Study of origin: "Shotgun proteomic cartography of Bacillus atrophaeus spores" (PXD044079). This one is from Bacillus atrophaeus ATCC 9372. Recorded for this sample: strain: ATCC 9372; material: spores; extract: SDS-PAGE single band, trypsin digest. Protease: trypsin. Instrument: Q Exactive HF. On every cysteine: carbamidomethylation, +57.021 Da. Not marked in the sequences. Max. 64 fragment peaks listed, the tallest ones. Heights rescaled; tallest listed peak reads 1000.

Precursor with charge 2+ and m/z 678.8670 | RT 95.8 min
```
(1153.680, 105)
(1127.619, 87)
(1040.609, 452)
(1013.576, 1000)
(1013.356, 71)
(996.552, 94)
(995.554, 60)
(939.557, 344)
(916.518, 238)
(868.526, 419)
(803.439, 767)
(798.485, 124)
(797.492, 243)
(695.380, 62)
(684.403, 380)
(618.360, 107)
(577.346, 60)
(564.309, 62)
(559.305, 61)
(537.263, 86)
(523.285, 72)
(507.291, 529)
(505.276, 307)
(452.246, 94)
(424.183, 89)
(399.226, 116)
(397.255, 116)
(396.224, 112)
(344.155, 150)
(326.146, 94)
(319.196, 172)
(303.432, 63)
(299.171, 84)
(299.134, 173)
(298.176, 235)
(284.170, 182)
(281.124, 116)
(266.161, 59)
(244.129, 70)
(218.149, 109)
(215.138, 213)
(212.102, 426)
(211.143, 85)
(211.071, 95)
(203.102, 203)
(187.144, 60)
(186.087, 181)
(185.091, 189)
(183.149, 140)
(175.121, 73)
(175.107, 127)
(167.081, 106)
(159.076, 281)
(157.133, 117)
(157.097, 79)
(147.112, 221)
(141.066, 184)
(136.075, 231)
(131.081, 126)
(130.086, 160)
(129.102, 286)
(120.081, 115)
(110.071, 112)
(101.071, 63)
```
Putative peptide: GTANPLGQIWTAK [99%]
Modified residues: none
Theoretical neutral mass: 1355.7197 Da
Precursor error: -0.2 ppm
Bond coverage: 10 of 12
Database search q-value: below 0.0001
From protein: D-malate dehydrogenase (decarboxylating) (BATR1942_18405, A0ABN3ZI31)
Organism: Bacillus atrophaeus
Peak annotations: 147.112 is y1; 218.149 is y2; 319.196 is y3; 505.276 is y4; 618.360 is y5; 803.439 is y7; 916.518 is y8; 1013.576 is y9; 507.291 is y9^2+; 1127.619 is y10; 564.309 is y10^2+; 159.076 is b2; 344.155 is b4; 129.102 is y1-H2O; 130.086 is y1-NH3; 996.552 is y9-NH3; 141.066 is b2-H2O; 212.102 is b3-H2O; 326.146 is b4-H2O; 424.183 is b5-NH3; 537.263 is b6-NH3; 131.081 is a2; 183.149 is int PL-CO; 186.087 is int AN; 211.143 is int PL; 299.171 is int LGQ; 396.224 is int ANPL; 101.071 is Imm-Q
Probable second peptide in the scan: TTLTAAISTVLHK (2+), giving 203.102 is b2; 284.170 is y2; 397.255 is y3; 559.305 is b6; 684.403 is y6; 868.526 is y8; 939.557 is y9; 1040.609 is y10